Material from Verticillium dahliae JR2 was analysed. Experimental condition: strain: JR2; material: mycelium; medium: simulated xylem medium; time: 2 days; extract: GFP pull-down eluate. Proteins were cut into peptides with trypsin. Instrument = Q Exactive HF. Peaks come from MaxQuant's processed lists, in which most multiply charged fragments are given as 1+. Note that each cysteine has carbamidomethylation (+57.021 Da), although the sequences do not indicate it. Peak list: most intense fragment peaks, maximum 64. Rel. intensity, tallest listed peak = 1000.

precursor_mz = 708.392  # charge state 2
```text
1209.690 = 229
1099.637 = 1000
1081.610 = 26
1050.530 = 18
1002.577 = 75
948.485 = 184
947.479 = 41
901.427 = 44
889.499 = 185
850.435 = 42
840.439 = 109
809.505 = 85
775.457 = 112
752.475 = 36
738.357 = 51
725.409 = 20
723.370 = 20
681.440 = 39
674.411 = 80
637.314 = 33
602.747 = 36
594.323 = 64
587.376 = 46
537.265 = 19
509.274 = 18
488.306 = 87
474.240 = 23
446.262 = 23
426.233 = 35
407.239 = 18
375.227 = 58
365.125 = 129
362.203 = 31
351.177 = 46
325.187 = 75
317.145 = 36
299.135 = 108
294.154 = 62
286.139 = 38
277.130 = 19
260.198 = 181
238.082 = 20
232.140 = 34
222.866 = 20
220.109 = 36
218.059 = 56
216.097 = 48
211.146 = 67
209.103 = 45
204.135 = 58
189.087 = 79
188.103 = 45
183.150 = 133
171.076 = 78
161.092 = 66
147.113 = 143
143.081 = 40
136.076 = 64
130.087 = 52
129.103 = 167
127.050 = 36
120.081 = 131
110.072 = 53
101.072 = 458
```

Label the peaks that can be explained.
immonium Q = 101.072, y1-H2O = 129.103, y1-NH3 = 130.087, y1 = 147.113, a2 = 161.092, b2-H2O = 171.076, int(PL-CO) = 183.150, int(SQ-CO) = 188.103, b2 = 189.087, int(PL) = 211.146, int(SQ) = 216.097, y2 = 260.198, b3-H2O = 299.135, b3 = 317.145, int(PLN) = 325.187, y3 = 375.227, int(SQPL) = 426.233, y4 = 488.306, b5-H2O = 509.274, y5 = 587.376, y6 = 674.411, y7 = 775.457, y8 = 889.499, y9 = 1002.577, y10 = 1099.637, y11-H2O = 1209.690

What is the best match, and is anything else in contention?
TSQPLNTSVLDLK
Match confidence: almost certain, 99%

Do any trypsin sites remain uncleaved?
The peptide contains none.